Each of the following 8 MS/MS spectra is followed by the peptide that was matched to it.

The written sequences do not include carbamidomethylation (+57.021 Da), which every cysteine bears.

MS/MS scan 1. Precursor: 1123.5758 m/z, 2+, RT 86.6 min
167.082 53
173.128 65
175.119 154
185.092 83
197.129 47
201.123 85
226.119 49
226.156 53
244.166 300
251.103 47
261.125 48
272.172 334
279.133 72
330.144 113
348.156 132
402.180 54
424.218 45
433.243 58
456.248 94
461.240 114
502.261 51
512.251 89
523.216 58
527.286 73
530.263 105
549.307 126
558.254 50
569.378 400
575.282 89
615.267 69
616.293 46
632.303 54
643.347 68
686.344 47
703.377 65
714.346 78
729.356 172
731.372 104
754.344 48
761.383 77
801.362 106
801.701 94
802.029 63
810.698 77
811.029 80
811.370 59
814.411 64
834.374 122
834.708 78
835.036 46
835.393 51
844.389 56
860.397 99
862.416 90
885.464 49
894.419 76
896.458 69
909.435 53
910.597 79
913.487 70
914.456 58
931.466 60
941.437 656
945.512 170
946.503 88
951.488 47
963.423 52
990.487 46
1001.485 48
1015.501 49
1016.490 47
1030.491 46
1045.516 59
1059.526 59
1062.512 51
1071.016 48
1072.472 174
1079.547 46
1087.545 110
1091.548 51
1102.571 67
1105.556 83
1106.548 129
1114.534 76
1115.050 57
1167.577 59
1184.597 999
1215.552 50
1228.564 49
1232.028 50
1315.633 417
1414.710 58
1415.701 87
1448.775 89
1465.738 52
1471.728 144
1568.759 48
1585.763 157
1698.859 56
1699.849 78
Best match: SLPSYLNGVMPPTQSFAPDPK
Probability correct: 0.90
Calculated monoisotopic mass: 2245.1089 Da
Species: Homo sapiens
Measured neutral mass: 2245.137 Da
Order not shown by the fragments: S1-L2, P3-S4, T13-Q14, S15-F16, P18-D19, P20-K21
Peak assignments:
y11 1184.597
y12 1315.633
y2 244.166
y15 1585.763
y14 1471.728
internal-PSY 348.156
internal-LPSY 461.240
internal-PSY-H2O 330.144
y10 1087.545
b5-H2O 530.263
y4 456.248
internal-PSYLN 575.282
y13 isotope 1415.701
b2 201.123
y16 isotope 1699.849
y7 761.383
y5 527.286
b9-H2O 913.487
b6-H2O 643.347
a2 173.128
b8-H2O 814.411
y17²⁺ 931.466
b10-NH3 1045.516
y11-NH3 1167.577
b9-NH3 914.456
y13 1414.710
precursor-NH3²⁺ 1115.050
y16 1698.859
internal-NGVM 402.180
internal-PSYLNG 632.303
y2-H2O 226.156
b10 1062.512
y15-NH3 1568.759
y9 990.487
internal-PPTQ 424.218

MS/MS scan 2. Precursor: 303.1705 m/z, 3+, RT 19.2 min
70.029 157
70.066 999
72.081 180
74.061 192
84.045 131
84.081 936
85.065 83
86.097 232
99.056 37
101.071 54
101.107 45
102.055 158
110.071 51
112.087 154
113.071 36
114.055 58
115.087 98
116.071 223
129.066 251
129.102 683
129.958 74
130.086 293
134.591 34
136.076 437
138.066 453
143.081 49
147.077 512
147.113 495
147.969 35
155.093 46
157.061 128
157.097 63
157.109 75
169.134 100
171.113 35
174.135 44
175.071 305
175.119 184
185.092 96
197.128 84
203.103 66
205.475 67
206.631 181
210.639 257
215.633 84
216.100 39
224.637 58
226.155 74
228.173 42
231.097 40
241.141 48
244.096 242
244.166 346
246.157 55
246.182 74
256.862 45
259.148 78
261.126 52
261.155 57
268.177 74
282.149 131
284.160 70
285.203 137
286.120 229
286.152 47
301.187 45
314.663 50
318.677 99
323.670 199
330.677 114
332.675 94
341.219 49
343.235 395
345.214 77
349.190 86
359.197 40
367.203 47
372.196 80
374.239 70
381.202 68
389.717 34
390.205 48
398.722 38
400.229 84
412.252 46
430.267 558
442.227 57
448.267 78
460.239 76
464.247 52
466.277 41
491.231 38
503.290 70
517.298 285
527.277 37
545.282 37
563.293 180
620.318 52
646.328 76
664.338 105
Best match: RKYDTPK
Probability correct: 0.99
Calculated monoisotopic mass: 906.4923 Da
Species: Homo sapiens
Measured neutral mass: 906.490 Da
Order not shown by the fragments: R1-K2
Peak assignments:
immonium P 70.066
immonium K-NH3 84.081
y1-H2O 129.102
y1 147.113
immonium Y 136.076
y2 244.166
y1-NH3 130.086
b5-H2O²⁺ 323.670
y1²⁺ 74.061
b4 563.293
immonium R-NH3 112.087
b2 285.203
b4²⁺ 282.149
b5 664.338
b5²⁺ 332.675
b3-H2O²⁺ 215.633
b6-H2O²⁺ 372.196
b3 448.267
y3 345.214
b5-H2O 646.328
y4 460.239
y2-H2O 226.155
b2-NH3 268.177
b6²⁺ 381.202
b3²⁺ 224.637
y4-H2O 442.227
y6-H2O²⁺ 367.203
immonium K 101.107
b4-H2O 545.282
b2-NH3²⁺ 134.591

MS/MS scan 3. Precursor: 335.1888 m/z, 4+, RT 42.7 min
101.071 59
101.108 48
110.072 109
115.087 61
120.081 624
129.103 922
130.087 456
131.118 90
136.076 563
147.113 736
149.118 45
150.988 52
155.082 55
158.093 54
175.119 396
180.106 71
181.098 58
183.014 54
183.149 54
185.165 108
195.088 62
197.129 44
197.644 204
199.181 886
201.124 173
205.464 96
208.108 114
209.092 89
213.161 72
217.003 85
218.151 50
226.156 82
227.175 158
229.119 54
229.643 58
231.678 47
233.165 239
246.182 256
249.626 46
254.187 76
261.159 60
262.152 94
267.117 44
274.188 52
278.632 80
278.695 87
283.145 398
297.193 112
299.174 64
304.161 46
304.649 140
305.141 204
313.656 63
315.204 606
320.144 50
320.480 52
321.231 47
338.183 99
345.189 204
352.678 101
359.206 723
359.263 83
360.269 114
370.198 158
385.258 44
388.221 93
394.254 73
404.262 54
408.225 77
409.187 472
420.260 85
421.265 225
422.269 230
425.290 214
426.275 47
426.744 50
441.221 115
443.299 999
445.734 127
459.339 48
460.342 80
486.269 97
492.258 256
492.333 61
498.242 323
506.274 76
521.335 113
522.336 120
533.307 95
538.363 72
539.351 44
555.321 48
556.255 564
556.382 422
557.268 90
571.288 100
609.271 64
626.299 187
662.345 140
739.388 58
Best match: M(+15.99)KPILLQGHER
Probability correct: 0.90
Calculated monoisotopic mass: 1336.7285 Da
Species: Homo sapiens
Measured neutral mass: 1336.726 Da
Order not shown by the fragments: M1-I4
Peak assignments:
y1 175.119
y4 498.242
y5-NH3²⁺ 305.141
a3 345.189
y5 626.299
y6²⁺ 370.198
y5-H2O²⁺ 304.649
y3 441.221
immonium H 110.072
b4 486.269
y5-NH3 609.271
y5²⁺ 313.656
immonium Q 101.071
y6 739.388
y1-NH3 158.093
y7²⁺ 426.744
immonium K 101.108
y4²⁺ 249.626
y2 304.161

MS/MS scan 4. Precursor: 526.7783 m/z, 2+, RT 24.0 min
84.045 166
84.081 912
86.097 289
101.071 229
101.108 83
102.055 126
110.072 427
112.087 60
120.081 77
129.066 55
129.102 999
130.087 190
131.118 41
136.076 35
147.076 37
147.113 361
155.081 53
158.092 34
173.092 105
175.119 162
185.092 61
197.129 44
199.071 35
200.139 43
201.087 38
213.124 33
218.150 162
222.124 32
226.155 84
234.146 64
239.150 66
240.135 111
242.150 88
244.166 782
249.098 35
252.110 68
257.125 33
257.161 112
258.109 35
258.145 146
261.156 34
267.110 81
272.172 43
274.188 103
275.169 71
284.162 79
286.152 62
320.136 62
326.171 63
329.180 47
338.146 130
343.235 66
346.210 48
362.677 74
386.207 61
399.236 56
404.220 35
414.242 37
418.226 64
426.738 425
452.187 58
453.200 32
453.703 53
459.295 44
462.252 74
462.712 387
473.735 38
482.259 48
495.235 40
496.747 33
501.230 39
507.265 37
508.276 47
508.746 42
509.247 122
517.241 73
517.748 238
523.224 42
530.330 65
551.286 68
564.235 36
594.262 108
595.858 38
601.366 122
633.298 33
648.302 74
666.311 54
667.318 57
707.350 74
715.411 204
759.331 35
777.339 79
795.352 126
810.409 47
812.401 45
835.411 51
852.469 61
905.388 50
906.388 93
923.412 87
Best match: AEHNAALQAK
Probability correct: 0.99
Calculated monoisotopic mass: 1051.5411 Da
Species: Homo sapiens
Measured neutral mass: 1051.542 Da
Order not shown by the fragments: A1-E2
Peak assignments:
y1-H2O 129.102
immonium K-NH3 84.081
immonium H 110.072
y8²⁺ 426.738
y1 147.113
immonium L/I 86.097
immonium Q 101.071
y7 715.411
y1-NH3 130.087
immonium E-H2O 84.045
y2 218.150
b3 338.146
immonium E 102.055
y6 601.366
b6 594.262
a2 173.092
immonium K 101.108
b7 707.350
y5 530.330
y8-NH3²⁺ 418.226
b3-H2O 320.136
y8 852.469
b4 452.187
b8 835.411
y9-H2O²⁺ 482.259
y3 346.210
y3-NH3 329.180
y4 459.295
y2-H2O 200.139
b5 523.224
a5 495.235
b2 201.087
internal-NAA 257.125

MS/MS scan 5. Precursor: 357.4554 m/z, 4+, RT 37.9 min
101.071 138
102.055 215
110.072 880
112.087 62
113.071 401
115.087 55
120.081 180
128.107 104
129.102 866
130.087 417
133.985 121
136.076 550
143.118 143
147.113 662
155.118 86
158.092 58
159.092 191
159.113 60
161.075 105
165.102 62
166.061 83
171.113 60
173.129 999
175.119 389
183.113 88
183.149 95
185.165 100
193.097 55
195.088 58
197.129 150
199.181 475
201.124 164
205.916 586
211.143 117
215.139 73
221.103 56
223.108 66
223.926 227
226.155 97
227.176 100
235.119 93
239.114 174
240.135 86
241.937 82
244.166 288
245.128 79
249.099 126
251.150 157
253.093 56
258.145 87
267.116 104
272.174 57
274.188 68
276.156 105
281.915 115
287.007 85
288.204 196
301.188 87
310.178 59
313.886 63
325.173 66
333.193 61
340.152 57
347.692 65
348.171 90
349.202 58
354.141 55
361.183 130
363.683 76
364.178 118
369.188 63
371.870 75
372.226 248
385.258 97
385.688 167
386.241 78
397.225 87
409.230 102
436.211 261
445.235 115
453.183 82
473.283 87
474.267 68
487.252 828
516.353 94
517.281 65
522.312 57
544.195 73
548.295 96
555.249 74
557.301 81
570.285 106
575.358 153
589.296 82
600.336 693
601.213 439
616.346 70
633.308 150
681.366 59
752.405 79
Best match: TVLHTETEIQKK
Probability correct: 0.90
Calculated monoisotopic mass: 1425.7827 Da
Species: Homo sapiens
Measured neutral mass: 1425.792 Da
Order not shown by the fragments: T1-V2, H4-E6, T7-E8, I9-K11
Peak assignments:
a2 173.129
immonium H 110.072
y1-H2O 129.102
y1 147.113
y1-NH3 130.087
immonium E 102.055
b2 201.124
immonium Q 101.071
y3-H2O 385.258
y9-H2O²⁺ 548.295
y4 516.353
b2-H2O 183.113
y9²⁺ 557.301
y3-NH3 386.241
y9³⁺ 371.870
b6 681.366

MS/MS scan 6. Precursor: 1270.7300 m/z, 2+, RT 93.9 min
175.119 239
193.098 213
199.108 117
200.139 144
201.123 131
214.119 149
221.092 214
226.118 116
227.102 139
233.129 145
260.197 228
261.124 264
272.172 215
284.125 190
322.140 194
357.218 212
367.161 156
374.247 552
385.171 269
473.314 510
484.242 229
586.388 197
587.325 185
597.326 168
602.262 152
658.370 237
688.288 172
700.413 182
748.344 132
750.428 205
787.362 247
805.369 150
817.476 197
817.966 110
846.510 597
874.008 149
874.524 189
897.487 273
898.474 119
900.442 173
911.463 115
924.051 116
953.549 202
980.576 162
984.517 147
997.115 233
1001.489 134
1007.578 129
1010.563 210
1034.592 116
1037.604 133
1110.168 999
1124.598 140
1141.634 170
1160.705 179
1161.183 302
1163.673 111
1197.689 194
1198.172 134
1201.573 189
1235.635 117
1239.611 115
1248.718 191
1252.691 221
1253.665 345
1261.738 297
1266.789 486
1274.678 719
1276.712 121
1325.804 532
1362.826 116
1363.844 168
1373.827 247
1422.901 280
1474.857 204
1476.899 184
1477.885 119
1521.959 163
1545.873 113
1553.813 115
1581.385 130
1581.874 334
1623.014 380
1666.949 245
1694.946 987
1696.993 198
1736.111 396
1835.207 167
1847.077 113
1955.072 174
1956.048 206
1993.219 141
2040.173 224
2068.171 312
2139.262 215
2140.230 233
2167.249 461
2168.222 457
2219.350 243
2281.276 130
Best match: GYTPEGTVLTVRPPLLPYIVNIK
Probability correct: 0.99
Calculated monoisotopic mass: 2539.4414 Da
Species: Homo sapiens
Measured neutral mass: 2539.445 Da
Order not shown by the fragments: G1-Y2, P4-E5, G6-V8, P13-L15, P17-Y18
Peak assignments:
y20²⁺ 1110.168
b16 1694.946
b12 1274.678
y7 846.510
y3 374.247
y4 473.314
y11 1266.789
b20 2167.249
y15 1736.111
y14 1623.014
b15 1581.874
b19 2068.171
precursor-H2O²⁺ 1261.738
y12 1422.901
internal-PY 261.124
b8-H2O 787.362
y20 2219.350
y18²⁺ 997.115
internal-PEGTV 484.242
y2 260.197
a19 2040.173
b2 221.092
a2 193.098
y3-NH3 357.218
y5 586.388
b3 322.140
b22²⁺ 1197.689
internal-PEG 284.125
internal-PYIVN 587.325
y21²⁺ 1160.705
b18 1955.072
b9-H2O 900.442
b7-H2O 688.288
internal-PEGTVL 597.326
y13 1521.959
b8 805.369
internal-VN 214.119
internal-PY-CO 233.129
y18 1993.219
internal-PE 227.102
b10-H2O 1001.489
internal-TV 201.123
b21 2281.276
internal-TP 199.108
b19²⁺ 1034.592

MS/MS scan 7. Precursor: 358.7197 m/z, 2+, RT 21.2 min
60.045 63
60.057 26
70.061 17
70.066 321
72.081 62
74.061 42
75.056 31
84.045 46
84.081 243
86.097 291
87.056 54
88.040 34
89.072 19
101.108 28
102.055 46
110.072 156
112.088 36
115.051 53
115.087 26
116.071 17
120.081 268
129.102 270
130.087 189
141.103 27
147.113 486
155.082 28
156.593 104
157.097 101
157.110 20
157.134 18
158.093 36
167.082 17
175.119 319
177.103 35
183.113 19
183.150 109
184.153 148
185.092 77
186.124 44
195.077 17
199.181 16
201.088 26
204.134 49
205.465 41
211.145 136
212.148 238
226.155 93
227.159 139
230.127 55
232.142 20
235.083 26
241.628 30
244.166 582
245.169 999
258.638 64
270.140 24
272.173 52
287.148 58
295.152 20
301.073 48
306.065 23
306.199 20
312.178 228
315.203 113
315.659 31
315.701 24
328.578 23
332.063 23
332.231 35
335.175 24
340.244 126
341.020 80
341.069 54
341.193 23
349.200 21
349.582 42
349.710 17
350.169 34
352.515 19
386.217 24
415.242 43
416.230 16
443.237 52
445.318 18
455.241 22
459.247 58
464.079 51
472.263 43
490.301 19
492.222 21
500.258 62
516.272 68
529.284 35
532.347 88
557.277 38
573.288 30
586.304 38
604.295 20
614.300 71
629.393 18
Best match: SPSLGKK
Probability correct: 0.90
Calculated monoisotopic mass: 715.4228 Da
Species: Homo sapiens
Measured neutral mass: 715.425 Da
Order not shown by the fragments: G5-K6
Peak assignments:
y1 147.113
immonium P 70.066
immonium L/I 86.097
y1-H2O 129.102
immonium K-NH3 84.081
y1-NH3 130.087
y6²⁺ 315.203
a2 157.097
y5 532.347
b2 185.092
a1 60.045
y3 332.231
immonium K 101.108
y6-H2O²⁺ 306.199
y6 629.393
y4 445.318
precursor-H2O²⁺ 349.710
b2-H2O 167.082

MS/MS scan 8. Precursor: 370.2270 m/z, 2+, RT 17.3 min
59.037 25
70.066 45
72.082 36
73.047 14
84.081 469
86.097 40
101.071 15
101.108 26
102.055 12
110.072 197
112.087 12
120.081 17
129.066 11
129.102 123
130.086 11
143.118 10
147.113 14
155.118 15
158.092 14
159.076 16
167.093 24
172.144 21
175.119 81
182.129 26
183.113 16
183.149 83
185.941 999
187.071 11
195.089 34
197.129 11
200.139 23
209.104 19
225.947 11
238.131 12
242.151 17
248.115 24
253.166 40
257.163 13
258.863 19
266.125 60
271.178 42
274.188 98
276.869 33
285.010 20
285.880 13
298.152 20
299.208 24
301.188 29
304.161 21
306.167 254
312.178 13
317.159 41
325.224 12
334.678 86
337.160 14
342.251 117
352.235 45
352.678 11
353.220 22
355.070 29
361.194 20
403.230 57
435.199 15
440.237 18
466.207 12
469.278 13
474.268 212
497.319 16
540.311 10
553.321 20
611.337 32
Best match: KAAPAPGK
Probability correct: 0.90
Calculated monoisotopic mass: 738.4388 Da
Species: Homo sapiens
Measured neutral mass: 738.439 Da
Order not shown by the fragments: K1-A2, P4-A5, P6-G7
Peak assignments:
immonium K-NH3 84.081
y1-H2O 129.102
immonium P 70.066
b3 271.178
b3-H2O 253.166
y3 301.188
a1 101.108
b2-H2O 182.129
b2 200.139
a2 172.144
b2-NH3 183.113
y1 147.113
y5 469.278
y1-NH3 130.086
y6 540.311

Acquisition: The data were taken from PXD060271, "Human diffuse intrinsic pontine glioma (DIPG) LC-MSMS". The sample derives from Homo sapiens. Conditions of this sample: material: cells; extract: anti-Flag immunoprecipitation. The digestion used trypsin. Spectra were acquired by HCD fragmentation; the instrument was Q Exactive HF.